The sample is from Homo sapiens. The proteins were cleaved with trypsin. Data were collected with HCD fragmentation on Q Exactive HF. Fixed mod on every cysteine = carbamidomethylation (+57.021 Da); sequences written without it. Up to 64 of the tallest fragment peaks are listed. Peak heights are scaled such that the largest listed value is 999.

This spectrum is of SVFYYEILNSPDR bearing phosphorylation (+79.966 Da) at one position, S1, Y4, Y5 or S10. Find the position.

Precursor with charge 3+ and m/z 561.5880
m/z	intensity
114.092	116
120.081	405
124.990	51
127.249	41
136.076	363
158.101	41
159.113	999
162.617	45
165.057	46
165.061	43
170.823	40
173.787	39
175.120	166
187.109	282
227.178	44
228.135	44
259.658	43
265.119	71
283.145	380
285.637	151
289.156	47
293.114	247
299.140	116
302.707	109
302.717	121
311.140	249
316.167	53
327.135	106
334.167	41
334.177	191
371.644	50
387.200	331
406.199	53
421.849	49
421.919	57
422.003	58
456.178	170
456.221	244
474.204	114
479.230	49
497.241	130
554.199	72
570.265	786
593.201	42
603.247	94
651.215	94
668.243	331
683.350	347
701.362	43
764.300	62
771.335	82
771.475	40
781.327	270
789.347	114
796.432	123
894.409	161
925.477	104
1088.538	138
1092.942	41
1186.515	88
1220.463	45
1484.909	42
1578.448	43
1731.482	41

With the modification on S10 there is a fit to y5 at 668.243, y6 at 781.327 and y7 at 894.409; with it on Y5 there is not. Evidence: y5 at 668.243, y6 at 781.327 and y7 at 894.409. Fits S10. Does not fit Y4. When tested against b2 at 187.109, y5 at 668.243 and y6 at 781.327, the placement at S10 holds and the placement at S1 does not. Site assignment: S10 (SVFYYEILNS[Phospho]PDR).

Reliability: secure
Peak identities: y1 = 175.12, y3 = 387.20, y4 = 554.20, y5 = 668.24, y6 = 781.33, y7 = 894.41, y9 = 1186.52, b2 = 187.11, b3 = 334.18, b4 = 497.24, b6 = 789.35, y4-H3PO4 = 456.22, y5-H3PO4 = 570.27, y5-NH3 = 651.22, y5-H3PO4^2 = 285.64, y6-H3PO4 = 683.35, y6-NH3 = 764.30, y7-H3PO4 = 796.43, y8-H3PO4 = 925.48, y9-H3PO4 = 1088.54, b3-H2O = 316.17, b4-H2O = 479.23, b6-H2O = 771.34, a2 = 159.11, internal IL = 227.18, internal LN = 228.14, internal YE-CO = 265.12, internal FY-CO = 283.15, internal YE = 293.11, internal YY-CO = 299.14, internal FY = 311.14, internal YY = 327.14, internal YEI = 406.20, internal YYE = 456.18, internal FYY = 474.20, internal FYYE = 603.25, imm. F = 120.08, imm. Y = 136.08